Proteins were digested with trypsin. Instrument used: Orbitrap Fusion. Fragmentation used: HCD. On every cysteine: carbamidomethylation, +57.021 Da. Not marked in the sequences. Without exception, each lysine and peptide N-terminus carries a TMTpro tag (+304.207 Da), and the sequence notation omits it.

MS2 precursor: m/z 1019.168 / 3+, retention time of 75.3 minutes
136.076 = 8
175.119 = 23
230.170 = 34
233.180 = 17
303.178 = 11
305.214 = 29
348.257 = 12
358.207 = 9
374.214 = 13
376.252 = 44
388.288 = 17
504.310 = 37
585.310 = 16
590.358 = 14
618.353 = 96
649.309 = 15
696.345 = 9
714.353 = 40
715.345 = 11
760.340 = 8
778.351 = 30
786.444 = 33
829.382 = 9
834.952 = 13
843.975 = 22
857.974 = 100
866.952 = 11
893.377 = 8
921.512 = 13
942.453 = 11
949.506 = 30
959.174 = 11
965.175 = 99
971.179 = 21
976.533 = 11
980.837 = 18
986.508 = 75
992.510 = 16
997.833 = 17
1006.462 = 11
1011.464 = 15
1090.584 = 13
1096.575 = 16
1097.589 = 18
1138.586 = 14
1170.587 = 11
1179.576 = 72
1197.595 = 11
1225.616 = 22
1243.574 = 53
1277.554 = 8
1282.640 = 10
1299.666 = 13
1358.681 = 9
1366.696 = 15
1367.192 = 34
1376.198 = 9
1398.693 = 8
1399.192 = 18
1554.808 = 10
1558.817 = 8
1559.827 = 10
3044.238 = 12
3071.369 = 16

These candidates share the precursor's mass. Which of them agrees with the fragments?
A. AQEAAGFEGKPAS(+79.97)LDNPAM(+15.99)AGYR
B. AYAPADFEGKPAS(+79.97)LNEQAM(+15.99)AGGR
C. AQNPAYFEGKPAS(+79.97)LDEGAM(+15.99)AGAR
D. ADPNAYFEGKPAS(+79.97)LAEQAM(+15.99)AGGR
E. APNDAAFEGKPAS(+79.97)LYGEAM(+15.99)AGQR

The answer is C, AQNPAYFEGKPAS(+79.97)LDEGAM(+15.99)AGAR. Counting the matched b and y ions gives 3 for A, 2 for B, 16 for C, 2 for D and 5 for E.

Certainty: 99%
Explained peaks: 136.076 is immonium Y, 175.119 is y1, 303.178 is y3, 305.214 is intact tag, 348.257 is a1, 374.214 is y4, 376.252 is b1, 504.310 is b2, 585.310 is y7-CH4SO, 590.358 is a3, 618.353 is b3, 649.309 is y7, 714.353 is y8-CH4SO, 760.340 is y8-H2O, 778.351 is y8, 786.444 is b5, 829.382 is y9-CH4SO, 857.974 is b10^2+, 866.952 is y15-H3PO4^2+, 893.377 is y9, 921.512 is a6, 949.506 is b6, 976.533 is b13-H3PO4^2+, 986.508 is prec-H3PO4^3+, 997.833 is prec-CH4SO^3+, 1006.462 is y10, 1090.584 is b15-H3PO4^2+, 1096.575 is b7, 1170.587 is y20-H3PO4^2+, 1225.616 is b8, 1243.574 is y13-H3PO4, 1277.554 is y13-CH4SO, 1282.640 is b9